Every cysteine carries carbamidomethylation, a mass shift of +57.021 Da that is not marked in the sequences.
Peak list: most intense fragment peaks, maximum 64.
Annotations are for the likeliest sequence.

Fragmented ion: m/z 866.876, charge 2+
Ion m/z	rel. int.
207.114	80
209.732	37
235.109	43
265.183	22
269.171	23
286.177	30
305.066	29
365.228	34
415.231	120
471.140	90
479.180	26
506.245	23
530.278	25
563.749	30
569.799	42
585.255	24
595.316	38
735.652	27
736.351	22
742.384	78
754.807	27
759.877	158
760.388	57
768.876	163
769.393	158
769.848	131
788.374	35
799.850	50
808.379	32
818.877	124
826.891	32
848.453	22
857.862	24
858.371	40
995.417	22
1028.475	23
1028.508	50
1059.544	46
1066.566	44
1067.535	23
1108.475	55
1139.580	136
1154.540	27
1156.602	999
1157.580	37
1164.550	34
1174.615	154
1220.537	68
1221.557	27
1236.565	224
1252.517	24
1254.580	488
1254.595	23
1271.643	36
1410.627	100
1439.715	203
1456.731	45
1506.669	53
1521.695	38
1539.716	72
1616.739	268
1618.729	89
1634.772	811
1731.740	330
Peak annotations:
y4	415.231
y11	1254.580
b2	235.109
b4	479.180
b9	995.417
y8-98	848.453
y10-98	1059.544
y10-98^2	530.278
y11-98	1156.602
y11-18	1236.565
y12-98	1271.643
b11-98	1220.537
a2	207.114
precursor-17^2	858.371
ID: SFEDPPNHARS[+79.9663]PGNK (prob. 99%)
Matched intensity: 35% | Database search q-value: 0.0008 | Protein: DNA (cytosine-5)-methyltransferase 1 (DNMT1, P26358) | Protein positions: 1095-1109 | Taxon: Homo sapiens | Stretches of unproven order: S1-F2, E3-D4, P5-A9, R10-S11, P12-K15

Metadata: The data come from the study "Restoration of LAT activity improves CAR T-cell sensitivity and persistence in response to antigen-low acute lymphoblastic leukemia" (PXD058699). Sample organism: Homo sapiens. Proteolysis was carried out with trypsin. Source instrument: Q Exactive HF-X. Fragment m/z values are singly charged equivalents where a charge could be assigned, and as recorded otherwise.